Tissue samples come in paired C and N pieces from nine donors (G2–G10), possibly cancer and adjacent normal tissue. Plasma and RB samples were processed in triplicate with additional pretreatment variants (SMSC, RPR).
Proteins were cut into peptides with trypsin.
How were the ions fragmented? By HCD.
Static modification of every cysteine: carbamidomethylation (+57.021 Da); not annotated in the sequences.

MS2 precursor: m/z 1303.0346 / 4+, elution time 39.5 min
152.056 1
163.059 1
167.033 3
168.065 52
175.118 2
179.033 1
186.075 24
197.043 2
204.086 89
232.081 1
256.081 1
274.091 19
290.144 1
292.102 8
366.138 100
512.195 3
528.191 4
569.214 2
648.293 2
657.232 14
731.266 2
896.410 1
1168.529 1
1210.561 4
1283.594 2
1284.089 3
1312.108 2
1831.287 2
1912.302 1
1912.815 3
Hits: unassigned
Neutral mass: 5208.109 Da